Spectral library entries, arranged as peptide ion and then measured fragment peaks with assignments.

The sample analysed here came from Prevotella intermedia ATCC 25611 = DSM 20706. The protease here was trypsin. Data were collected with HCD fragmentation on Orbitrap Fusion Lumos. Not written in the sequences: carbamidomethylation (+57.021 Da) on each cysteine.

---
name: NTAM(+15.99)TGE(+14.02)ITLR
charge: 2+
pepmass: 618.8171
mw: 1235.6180
data:
- [86.096, 0.12, "imm L/I"]
- [110.071, 0.15]
- [129.102, 0.11]
- [136.075, 0.08]
- [138.055, 0.10]
- [143.081, 0.11]
- [145.097, 0.04]
- [147.113, 0.13]
- [171.076, 0.16]
- [175.119, 0.19, "y1"]
- [178.240, 0.12]
- [188.103, 0.34, "a2"]
- [198.087, 0.09, "b2-H2O"]
- [199.071, 0.07, "b2-NH3"]
- [199.180, 0.05]
- [202.053, 0.04]
- [216.098, 0.65, "b2"]
- [219.080, 0.07, "AM(+15.99) internal"]
- [241.129, 0.09]
- [269.124, 0.17, "b3-H2O"]
- [270.108, 0.07, "b3-NH3"]
- [287.135, 0.16, "b3"]
- [288.203, 0.07, "y2"]
- [302.117, 0.05, "TAM(+15.99)-H2O internal"]
- [302.134, 0.06, "TGE(+14.02) internal"]
- [303.147, 0.05]
- [307.143, 0.07]
- [320.127, 0.05, "TAM(+15.99) internal"]
- [381.214, 0.06]
- [389.250, 0.24, "y3"]
- [393.227, 0.04, "y7-H2O^2"]
- [434.172, 0.07, "b4"]
- [434.747, 0.05]
- [466.745, 0.05, "y8-H2O^2"]
- [470.265, 0.06]
- [479.273, 0.07]
- [502.267, 0.08, "y9-H2O^2"]
- [502.335, 0.20, "y4"]
- [512.771, 0.07]
- [535.772, 0.04]
- [539.232, 0.06]
- [539.784, 0.04]
- [544.778, 0.04]
- [552.791, 0.05, "y10-H2O^2"]
- [609.813, 0.05, "precursor-H2O^2"]
- [640.280, 0.09]
- [645.393, 0.14, "y5"]
- [702.414, 0.64, "y6"]
- [711.317, 0.14]
- [759.433, 0.04]
- [785.451, 0.12, "y7-H2O"]
- [803.462, 1.00, "y7"]
- [803.546, 0.05]
- [812.364, 0.16]
- [886.498, 0.42, "y8-CH4SO"]
- [917.427, 0.05]
- [932.485, 0.08, "y8-H2O"]
- [950.497, 0.45, "y8"]
- [957.535, 0.41, "y9-CH4SO"]
- [1010.473, 0.09]
- [1021.534, 0.41, "y9"]
- [1068.564, 0.05]
- [1121.496, 0.61]
- [1132.566, 0.05]
Assignment confidence: 90%